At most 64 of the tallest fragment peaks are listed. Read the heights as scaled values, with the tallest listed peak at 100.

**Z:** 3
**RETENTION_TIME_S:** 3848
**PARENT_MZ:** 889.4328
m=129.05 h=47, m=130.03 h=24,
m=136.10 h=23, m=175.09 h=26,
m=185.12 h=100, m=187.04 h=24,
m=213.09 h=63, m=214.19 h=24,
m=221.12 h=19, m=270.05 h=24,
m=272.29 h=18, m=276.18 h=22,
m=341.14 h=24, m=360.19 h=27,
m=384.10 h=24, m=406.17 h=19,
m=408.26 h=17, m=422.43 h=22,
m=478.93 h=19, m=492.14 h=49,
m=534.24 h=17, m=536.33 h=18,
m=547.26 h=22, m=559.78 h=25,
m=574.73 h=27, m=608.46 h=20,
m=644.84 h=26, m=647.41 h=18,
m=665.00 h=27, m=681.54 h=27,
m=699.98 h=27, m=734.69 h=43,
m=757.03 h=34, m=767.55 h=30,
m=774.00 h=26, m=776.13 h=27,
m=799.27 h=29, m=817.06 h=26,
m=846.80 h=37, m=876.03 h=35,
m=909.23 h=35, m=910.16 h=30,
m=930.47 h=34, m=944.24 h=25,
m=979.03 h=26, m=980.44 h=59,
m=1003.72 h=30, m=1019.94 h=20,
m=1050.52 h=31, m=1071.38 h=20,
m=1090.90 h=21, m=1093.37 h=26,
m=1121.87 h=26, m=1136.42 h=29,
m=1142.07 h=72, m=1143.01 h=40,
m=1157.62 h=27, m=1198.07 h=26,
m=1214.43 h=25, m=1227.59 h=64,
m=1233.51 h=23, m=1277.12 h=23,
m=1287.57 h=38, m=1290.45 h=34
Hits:
  IVGNPFDFKTEQGPQVDEEQFNK: very high, 99%
Precursor error: +4.0 ppm
Explained intensity: 35%
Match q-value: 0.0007
Protein: aldehyde dehydrogenase (NAD(+)) (aldh2.L, Q6DCT5)
Protein's organism: Xenopus laevis
Order taken from the database: D7-Q12, Q15-V16, D17-E18, F21-K23
Interpreted peaks: 408.26 y3, 536.33 y4, 665.00 y5, 909.23 y7, 1136.42 y9, 1233.51 y10, 1290.45 y11, 1019.94 y17 2+, 1093.37 y18 2+, 1142.07 y19 2+, 1227.59 y21 2+, 1277.12 y22 2+, 213.09 b2, 270.05 b3, 384.10 b4, 129.05 y1-H2O, 757.03 b14-H2O 2+, 185.12 a2

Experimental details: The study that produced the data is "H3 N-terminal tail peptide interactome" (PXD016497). The sample was taken from Xenopus laevis. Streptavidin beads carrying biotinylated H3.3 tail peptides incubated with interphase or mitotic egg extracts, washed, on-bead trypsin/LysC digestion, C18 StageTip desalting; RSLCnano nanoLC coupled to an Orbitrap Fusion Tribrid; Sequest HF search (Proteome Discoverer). Sample conditions: material: egg extract; extract: biotinylated H3.3 N-terminal tail peptide pull-down, streptavidin beads. The digesting enzyme was trypsin. Frag. method: HCD. Low-resolution MS/MS; allow 0.5 m/z on fragment masses.